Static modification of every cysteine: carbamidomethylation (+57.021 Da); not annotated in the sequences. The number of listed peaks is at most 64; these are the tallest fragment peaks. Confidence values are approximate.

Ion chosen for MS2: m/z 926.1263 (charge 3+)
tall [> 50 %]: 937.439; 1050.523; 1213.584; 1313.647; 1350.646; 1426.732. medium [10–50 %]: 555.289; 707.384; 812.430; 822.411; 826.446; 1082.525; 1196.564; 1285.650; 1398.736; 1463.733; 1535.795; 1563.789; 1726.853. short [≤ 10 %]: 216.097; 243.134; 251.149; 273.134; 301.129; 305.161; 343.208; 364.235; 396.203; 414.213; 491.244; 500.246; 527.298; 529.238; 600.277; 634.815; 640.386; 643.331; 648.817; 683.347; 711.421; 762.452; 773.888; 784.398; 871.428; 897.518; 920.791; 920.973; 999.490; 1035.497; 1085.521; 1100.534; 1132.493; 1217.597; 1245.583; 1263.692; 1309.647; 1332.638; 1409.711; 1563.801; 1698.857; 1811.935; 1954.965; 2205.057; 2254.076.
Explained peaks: y6 = 707.384, y7 = 822.411, y8 = 937.439, y9 = 1050.523, y10 = 1213.584, y11 = 1350.646, y12 = 1463.733, y21++ = 1217.597, b3 = 343.208, b5 = 555.289, b6 = 683.347, b7 = 784.398, b8 = 871.428, b9 = 999.490, b9++ = 500.246, b10 = 1100.534, b12 = 1313.647, b13 = 1426.732, b14 = 1563.789, b15 = 1726.853, b17 = 1954.965, b18++ = 1035.497, y2-NH3 = 305.161, y11-H2O = 1332.638, y19-NH3 = 2205.057, b9-H2O++ = 491.244, b10-H2O = 1082.525, b11-H2O = 1196.564, b12-NH3++ = 648.817, b13-NH3 = 1409.711, b14-NH3++ = 773.888, a5 = 527.298, a12 = 1285.650, a13 = 1398.736, a14 = 1535.795, a15 = 1698.857, int SQ = 216.097, int LH = 251.149, int HY-CO = 273.134, int HY = 301.129, int LHY = 414.213, int HYLN[Deamidated] = 529.238
Peptide call: SVRPDQTSQTNVLHYLN[Deamidated]DGQVTFR - confident, 99%
Modifications: deamidation on N17 | Molecular formula: C119H186N36O41 | Error: -0.2 ppm | Cleavages seen: 14 of 23 | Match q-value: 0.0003 | Source protein: DNA-directed RNA polymerase I subunit RPA135 (RPA135, P22138) | Residues: 238-261 | Taxon: Saccharomyces cerevisiae | Order taken from the database: S1-R3, P4-D5, N11-V12, G19-R24

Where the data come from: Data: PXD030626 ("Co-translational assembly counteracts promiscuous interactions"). Sample source (organism): Saccharomyces cerevisiae. Recorded for this sample: material: affinity pull-down eluate. Proteolysis: trypsin. Instrument used: Orbitrap Fusion Lumos. Note that fragments of known charge are reported as if singly charged.